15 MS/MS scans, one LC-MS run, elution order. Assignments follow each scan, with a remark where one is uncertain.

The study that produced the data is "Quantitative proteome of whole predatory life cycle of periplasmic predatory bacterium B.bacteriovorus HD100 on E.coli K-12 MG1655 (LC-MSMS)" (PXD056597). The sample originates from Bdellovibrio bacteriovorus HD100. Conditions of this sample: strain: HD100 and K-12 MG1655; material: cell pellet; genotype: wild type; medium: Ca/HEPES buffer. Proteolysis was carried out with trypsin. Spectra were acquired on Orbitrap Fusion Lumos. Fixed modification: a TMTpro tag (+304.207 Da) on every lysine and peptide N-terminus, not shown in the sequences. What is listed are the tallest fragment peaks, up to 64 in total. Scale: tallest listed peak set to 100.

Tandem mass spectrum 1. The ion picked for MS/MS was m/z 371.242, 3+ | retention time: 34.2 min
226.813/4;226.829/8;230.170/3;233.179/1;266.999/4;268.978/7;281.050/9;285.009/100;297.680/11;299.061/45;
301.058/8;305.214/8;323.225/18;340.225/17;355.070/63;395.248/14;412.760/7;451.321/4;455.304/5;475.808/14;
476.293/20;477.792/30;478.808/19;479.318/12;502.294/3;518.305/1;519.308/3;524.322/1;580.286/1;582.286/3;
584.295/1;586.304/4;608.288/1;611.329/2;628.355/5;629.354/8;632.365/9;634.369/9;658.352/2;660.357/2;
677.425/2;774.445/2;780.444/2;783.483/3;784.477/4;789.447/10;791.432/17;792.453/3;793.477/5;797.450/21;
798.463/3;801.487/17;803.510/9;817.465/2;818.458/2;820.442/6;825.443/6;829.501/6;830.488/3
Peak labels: no ion series assigned
Likeliest peptide: not identified
Neutral mass: 1110.704 Da

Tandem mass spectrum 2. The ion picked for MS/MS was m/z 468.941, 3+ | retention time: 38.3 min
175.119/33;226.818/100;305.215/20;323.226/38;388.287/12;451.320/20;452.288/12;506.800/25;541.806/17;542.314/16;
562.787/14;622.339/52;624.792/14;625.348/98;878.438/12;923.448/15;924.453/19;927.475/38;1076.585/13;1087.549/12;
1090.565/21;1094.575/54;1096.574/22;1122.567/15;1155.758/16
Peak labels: no ion series assigned
Likeliest peptide: unknown
Neutral mass: 1403.801 Da

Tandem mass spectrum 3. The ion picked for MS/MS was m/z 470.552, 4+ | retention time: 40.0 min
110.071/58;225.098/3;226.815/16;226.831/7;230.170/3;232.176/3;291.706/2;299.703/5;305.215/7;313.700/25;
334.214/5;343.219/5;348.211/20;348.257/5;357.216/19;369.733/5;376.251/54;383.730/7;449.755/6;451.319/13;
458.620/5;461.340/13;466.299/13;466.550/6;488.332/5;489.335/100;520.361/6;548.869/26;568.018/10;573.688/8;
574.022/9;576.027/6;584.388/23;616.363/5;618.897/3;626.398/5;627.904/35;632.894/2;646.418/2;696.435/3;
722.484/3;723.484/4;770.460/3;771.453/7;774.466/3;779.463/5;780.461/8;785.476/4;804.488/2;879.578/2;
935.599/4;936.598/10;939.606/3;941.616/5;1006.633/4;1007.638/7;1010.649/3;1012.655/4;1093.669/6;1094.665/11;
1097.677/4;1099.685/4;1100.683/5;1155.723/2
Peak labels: no ion series assigned
Likeliest peptide: no reliable match
Neutral mass: 1878.179 Da

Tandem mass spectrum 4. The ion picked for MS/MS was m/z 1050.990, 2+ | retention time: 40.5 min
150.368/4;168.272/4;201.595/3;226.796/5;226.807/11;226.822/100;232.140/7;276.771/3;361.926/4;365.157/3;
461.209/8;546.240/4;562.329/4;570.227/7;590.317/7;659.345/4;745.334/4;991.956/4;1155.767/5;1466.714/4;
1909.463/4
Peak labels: no ion series assigned
Likeliest peptide: none found
Neutral mass: 2099.965 Da

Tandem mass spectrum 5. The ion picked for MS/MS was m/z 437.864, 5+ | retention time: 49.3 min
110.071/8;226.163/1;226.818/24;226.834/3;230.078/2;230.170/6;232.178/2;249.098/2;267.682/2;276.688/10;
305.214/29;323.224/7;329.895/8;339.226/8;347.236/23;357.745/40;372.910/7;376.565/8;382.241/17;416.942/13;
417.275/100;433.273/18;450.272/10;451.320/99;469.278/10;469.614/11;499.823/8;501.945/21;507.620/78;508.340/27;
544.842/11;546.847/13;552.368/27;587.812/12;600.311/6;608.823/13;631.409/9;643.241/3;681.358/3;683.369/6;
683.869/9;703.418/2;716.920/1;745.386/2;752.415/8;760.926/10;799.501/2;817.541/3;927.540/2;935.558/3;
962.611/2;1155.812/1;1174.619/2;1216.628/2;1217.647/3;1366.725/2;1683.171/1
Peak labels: no ion series assigned
Likeliest peptide: no confident match
Neutral mass: 2184.284 Da

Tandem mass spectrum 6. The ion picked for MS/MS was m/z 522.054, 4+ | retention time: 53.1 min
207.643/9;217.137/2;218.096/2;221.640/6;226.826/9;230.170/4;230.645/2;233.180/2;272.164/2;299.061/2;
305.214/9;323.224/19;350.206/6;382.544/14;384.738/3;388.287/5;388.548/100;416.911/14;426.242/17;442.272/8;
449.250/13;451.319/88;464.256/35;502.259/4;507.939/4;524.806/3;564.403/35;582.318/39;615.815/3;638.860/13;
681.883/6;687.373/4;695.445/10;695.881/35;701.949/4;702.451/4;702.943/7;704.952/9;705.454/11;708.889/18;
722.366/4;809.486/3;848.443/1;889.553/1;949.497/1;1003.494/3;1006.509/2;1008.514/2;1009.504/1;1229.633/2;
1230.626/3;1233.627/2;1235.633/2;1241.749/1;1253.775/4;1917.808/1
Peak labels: no ion series assigned
Likeliest peptide: unassigned
Neutral mass: 2084.187 Da

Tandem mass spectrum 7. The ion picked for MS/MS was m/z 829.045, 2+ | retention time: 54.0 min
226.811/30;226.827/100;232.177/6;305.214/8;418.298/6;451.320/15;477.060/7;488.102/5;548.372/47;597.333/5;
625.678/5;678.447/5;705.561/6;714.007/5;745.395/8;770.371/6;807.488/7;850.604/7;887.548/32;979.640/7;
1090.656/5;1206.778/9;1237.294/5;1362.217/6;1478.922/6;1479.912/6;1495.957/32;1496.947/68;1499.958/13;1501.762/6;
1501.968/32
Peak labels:
- 305.214: tag ion
- 418.298: b1+
- 451.320: y1+
- 678.447: y4+
- 807.488: y5+
- 850.604: b2+
- 979.640: b3+
- 1206.778: b6+
Likeliest peptide: LKEAGVK
Match confidence: 50%
Next best: none found
Neutral mass: 1656.075 Da

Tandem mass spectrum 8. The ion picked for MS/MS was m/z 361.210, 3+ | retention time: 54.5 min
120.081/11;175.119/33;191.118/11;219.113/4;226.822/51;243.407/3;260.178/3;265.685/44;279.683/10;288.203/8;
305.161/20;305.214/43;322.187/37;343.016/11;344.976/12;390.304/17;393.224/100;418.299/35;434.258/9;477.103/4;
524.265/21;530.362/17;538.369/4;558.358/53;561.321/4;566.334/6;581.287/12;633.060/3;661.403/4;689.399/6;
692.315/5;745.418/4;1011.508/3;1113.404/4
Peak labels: no ion series assigned
Likeliest peptide: no reliable match
Neutral mass: 1080.608 Da

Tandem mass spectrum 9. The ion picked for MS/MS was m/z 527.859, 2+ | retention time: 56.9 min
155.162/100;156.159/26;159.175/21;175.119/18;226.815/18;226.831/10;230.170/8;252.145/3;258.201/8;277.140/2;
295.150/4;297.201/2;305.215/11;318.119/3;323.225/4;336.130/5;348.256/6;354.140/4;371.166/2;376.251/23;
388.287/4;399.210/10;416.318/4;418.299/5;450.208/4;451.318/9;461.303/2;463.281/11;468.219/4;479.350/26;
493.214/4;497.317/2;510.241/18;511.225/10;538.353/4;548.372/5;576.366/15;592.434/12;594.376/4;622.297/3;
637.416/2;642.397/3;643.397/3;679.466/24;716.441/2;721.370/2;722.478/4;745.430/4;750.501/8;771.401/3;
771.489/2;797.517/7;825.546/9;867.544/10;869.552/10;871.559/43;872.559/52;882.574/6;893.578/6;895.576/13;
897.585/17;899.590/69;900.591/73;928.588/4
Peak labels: no ion series assigned
Likeliest peptide: none found
Neutral mass: 1053.703 Da

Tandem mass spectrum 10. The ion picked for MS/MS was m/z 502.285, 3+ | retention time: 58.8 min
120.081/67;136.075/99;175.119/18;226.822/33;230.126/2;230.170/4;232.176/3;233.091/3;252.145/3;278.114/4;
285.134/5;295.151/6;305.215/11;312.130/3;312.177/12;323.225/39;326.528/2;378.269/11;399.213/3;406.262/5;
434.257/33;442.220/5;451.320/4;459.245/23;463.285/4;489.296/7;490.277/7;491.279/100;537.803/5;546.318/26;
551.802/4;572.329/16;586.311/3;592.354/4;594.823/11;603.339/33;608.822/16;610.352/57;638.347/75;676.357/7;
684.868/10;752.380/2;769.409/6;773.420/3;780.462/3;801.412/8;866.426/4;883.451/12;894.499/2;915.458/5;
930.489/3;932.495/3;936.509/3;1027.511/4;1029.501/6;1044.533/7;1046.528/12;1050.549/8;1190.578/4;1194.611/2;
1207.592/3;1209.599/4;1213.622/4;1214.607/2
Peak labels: no ion series assigned
Likeliest peptide: no confident match
Neutral mass: 1503.833 Da

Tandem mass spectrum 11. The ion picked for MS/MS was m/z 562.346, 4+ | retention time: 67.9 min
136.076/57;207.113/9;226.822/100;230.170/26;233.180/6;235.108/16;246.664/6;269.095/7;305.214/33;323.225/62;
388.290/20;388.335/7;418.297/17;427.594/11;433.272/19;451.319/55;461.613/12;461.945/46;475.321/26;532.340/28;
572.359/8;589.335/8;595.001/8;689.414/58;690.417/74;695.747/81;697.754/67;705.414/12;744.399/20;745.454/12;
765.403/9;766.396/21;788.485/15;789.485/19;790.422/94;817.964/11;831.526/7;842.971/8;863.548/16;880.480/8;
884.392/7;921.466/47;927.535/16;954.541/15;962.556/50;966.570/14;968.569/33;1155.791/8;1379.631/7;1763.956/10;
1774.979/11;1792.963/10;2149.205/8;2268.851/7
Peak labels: no ion series assigned
Likeliest peptide: no peptide assigned
Neutral mass: 2245.355 Da

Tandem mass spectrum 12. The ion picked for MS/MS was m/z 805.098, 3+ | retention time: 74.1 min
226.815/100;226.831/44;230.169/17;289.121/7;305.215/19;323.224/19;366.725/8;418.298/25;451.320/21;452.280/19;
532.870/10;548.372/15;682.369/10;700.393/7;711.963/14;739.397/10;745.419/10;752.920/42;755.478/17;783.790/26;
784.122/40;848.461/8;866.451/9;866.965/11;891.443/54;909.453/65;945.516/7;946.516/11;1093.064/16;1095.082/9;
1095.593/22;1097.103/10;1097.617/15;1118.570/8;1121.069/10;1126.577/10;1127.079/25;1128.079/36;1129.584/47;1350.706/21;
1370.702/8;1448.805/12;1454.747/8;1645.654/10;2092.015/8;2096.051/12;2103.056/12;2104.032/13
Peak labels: no ion series assigned
Likeliest peptide: unidentified
Neutral mass: 2412.272 Da

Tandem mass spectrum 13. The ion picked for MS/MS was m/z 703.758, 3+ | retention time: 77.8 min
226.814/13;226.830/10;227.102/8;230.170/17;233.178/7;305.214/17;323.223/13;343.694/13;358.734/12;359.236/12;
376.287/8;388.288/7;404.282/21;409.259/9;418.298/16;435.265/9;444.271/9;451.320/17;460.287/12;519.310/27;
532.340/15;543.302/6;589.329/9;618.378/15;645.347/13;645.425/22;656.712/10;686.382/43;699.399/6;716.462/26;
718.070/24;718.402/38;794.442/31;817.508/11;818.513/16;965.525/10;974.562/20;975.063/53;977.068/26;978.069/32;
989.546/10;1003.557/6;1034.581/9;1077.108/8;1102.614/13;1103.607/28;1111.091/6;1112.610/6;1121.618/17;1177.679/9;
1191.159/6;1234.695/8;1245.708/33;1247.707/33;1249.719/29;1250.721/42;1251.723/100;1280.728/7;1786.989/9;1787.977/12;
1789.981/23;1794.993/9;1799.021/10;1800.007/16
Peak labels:
- 305.214: tag ion
- 376.287: a1+
- 404.282: b1+
- 451.320: y1+
- 519.310: b2+
- 618.378: b3+
- 965.525: b6+
Likeliest peptide: VDVFAEFNKK
Match confidence: 70%
Next best: none found
Neutral mass: 2108.252 Da

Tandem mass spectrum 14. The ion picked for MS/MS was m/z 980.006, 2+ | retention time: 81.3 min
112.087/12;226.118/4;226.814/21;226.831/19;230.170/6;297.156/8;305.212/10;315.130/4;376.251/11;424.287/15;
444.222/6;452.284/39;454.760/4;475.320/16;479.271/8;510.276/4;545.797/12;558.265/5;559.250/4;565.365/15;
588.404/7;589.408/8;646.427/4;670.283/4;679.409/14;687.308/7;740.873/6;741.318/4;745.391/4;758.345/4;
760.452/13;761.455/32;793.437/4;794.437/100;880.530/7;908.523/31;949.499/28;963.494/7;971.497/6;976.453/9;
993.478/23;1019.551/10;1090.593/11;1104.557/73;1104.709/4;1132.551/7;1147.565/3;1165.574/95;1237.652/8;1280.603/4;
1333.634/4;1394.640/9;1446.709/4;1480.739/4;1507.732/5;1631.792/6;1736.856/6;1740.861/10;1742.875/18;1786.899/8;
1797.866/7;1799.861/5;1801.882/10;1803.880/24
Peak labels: no ion series assigned
Likeliest peptide: unknown
Neutral mass: 1957.997 Da

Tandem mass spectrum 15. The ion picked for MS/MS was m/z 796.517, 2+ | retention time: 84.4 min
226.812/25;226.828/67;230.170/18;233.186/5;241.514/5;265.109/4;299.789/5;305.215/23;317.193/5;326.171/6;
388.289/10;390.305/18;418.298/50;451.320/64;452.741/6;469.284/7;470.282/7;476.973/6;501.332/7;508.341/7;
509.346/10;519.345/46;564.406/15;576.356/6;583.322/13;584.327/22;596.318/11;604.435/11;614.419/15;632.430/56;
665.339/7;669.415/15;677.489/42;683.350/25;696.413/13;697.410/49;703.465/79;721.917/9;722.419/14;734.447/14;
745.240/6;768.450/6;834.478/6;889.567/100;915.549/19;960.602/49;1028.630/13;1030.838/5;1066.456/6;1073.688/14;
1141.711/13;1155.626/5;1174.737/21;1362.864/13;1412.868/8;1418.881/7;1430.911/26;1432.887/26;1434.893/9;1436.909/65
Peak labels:
- 305.215: tag ion
- 390.305: a1+
- 418.298: b1+
- 451.320: y1+
- 501.332: b2-H2O+
- 519.345: b2+
- 564.406: y2+
- 677.489: y3+
- 915.549: b6+
- 1028.630: b7+
- 1073.688: y7+
- 1141.711: b8+
- 1174.737: y8+
Likeliest peptide: LTPEGLILK
Match confidence: 65%
Next best: none found
Neutral mass: 1591.019 Da